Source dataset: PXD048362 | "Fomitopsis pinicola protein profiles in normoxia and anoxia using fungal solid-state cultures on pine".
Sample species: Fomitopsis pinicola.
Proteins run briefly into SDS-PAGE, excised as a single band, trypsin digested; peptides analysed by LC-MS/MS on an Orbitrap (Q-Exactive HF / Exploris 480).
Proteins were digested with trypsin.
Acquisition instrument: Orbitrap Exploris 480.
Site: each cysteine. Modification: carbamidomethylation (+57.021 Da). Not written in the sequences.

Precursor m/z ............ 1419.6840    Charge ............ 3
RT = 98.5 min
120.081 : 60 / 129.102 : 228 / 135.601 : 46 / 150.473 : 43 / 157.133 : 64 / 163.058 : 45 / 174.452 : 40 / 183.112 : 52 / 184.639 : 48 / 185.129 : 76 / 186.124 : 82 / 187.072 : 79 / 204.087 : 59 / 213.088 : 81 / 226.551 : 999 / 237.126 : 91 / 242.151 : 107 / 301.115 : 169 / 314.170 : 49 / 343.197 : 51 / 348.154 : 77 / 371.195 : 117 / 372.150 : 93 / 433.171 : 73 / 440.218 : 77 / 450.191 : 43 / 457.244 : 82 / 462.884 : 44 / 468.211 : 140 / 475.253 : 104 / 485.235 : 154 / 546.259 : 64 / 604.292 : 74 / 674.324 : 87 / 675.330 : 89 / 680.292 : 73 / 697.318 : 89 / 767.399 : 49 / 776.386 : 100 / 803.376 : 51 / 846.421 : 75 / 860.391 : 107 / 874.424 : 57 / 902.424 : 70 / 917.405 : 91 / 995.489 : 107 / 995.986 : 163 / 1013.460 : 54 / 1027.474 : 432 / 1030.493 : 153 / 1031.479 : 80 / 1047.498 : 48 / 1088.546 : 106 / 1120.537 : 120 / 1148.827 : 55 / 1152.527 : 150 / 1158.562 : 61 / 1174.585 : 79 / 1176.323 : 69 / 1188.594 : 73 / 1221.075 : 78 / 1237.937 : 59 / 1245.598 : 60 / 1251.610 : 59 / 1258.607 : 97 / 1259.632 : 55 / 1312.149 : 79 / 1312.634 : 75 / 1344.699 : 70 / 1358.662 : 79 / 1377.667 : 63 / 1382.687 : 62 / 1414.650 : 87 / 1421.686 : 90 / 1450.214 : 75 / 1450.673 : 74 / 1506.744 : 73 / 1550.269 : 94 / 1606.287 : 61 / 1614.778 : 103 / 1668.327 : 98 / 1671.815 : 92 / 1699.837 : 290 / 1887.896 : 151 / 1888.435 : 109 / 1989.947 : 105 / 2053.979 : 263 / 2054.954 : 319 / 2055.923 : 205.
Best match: LAGENPDYGIQSLFEAIEAGKPPSWTAYVQTM[Oxidation]TAEQAEK
Conf.: confident
Elemental formula: C189H286N46O64S | Calculated monoisotopic mass: 4256.0260 Da | Intensity explained: 44% | Bonds covered: 20 of 38 | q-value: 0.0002 | Measured neutral mass: 4256.030 Da | Order taken from the database: L1-A2, P6-D7, F14-E15, A16-K21, P22-A27, Q30-M32, Q36-K39
Ion assignments:
  1027.474 y18^2
  2053.979 y18
  129.102 y1-18
  301.115 internal GEN
  995.986 y18-64^2+i
  485.235 b5
  1030.493 b10
  1152.527 y10
  468.211 b5-17
  371.195 b4
  242.151 b3
  860.391 b8
  995.489 y18-64^2
  475.253 y4
  776.386 y7
  1550.269 y28^2
  917.405 b9
  697.318 b7
  675.330 y6
  1414.650 y12
  457.244 y4-18
  1312.149 y24^2
  1358.662 b13
  348.154 internal FEA
  185.129 b2
  1450.214 y26^2
  604.292 y5
  1506.744 y27^2
  680.292 b7-17
  546.259 internal PDYGI
  157.133 a2
  1377.667 b26-18^2
  1158.562 b11
  1245.598 b12
  120.081 immonium F
  1251.610 y11
  1013.460 b10-17
  343.197 a4